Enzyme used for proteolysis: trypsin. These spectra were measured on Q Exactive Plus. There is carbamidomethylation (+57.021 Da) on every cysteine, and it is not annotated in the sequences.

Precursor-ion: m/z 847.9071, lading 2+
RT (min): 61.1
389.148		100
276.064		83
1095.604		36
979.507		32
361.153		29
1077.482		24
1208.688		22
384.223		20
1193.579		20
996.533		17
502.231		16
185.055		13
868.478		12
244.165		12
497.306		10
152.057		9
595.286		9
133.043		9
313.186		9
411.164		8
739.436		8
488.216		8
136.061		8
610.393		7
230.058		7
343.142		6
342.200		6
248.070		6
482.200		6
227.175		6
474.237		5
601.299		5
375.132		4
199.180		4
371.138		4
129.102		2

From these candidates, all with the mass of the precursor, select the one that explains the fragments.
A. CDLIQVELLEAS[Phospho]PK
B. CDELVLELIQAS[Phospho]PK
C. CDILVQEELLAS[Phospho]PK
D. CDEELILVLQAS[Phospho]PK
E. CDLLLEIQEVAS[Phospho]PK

Answer: C
Matched fragment ions of the b and y series: 7 for A, 4 for B, 9 for C, 4 for D and 7 for E.

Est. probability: 99%
Peaks accounted for:
| m/z | ion |
|---|---|
| 244.17 | y2 |
| 411.16 | y3 |
| 482.20 | y4 |
| 595.29 | y5 |
| 1193.58 | y10 |
| 276.06 | b2 |
| 389.15 | b3 |
| 502.23 | b4 |
| 601.30 | b5 |
| 129.10 | y1-H2O |
| 313.19 | y3-H3PO4 |
| 384.22 | y4-H3PO4 |
| 497.31 | y5-H3PO4 |
| 610.39 | y6-H3PO4 |
| 739.44 | y7-H3PO4 |
| 868.48 | y8-H3PO4 |
| 996.53 | y9-H3PO4 |
| 1077.48 | y9-NH3 |
| 1095.60 | y10-H3PO4 |
| 1208.69 | y11-H3PO4 |
| 371.14 | b3-H2O |
| 133.04 | a1 |
| 248.07 | a2 |
| 361.15 | a3 |
| 474.24 | a4 |
| 199.18 | internal IL-CO |
| 227.18 | internal IL |
| 342.20 | internal DIL |